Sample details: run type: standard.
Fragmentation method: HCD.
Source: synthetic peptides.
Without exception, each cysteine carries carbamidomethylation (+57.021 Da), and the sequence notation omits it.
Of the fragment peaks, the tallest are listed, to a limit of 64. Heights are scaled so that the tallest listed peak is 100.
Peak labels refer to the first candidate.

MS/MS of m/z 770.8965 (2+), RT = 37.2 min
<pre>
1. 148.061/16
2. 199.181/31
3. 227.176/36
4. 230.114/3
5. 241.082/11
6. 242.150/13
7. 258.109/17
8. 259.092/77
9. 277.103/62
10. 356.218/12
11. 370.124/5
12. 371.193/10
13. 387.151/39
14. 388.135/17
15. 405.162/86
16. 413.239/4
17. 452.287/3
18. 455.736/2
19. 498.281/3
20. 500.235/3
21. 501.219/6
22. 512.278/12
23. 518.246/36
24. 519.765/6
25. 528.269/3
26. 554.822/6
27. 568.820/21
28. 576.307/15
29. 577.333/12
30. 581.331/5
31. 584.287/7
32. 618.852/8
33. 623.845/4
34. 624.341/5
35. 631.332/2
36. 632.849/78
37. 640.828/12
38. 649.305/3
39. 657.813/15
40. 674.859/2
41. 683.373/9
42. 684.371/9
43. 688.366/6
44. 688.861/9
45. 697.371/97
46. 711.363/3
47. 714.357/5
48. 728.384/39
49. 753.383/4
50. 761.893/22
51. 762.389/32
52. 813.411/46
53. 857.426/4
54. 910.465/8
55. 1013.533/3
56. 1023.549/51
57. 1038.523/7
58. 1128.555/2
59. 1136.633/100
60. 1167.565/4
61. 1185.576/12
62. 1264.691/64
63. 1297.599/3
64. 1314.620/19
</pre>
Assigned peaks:
y1 +E: 148.061
y2 +E: 277.103
y3 +Q: 405.162
y4 +L: 518.246
y5 +L: 631.332
y6 +P: 728.384
y7 +E: 857.426
y8 +R: 1013.533
y9 +D: 1128.555
y10 +G: 1185.576
y11 +E: 1314.620
y11(2+): 657.813
y12(2+) +L: 714.357
b2 +LL: 227.176
b3 +E: 356.218
b4 +G: 413.239
b5 +D: 528.269
b6 +R: 684.371
b7 +E: 813.411
b8 +P: 910.465
b8(2+): 455.736
b9 +L: 1023.549
b9(2+): 512.278
b10 +L: 1136.633
b10(2+): 568.820
b11 +Q: 1264.691
b11(2+): 632.849
b12(2+) +E: 697.371
y2-H2O: 259.092
y3-H2O: 387.151
y3-NH3: 388.135
y4-H2O: 500.235
y4-NH3: 501.219
y6-NH3: 711.363
y10-H2O: 1167.565
y10-H2O(2+): 584.287
y11-NH3: 1297.599
y11-NH3(2+): 649.305
b11-H2O(2+): 623.845
b11-NH3(2+): 624.341
b12-H2O(2+): 688.366
b12-NH3(2+): 688.861
a2: 199.181
prec-H2O(2+): 761.893
prec-NH3(2+): 762.389
int(QE-CO): 230.114
int(LQ): 242.150
int(QE): 258.109
int(LQE): 371.193
int(PLLQ): 452.287
int(PLLQE): 581.331
Call: LLEGDREPLLQEE
Confidence: 99%
Monoisotopic mass: 1539.7781 Da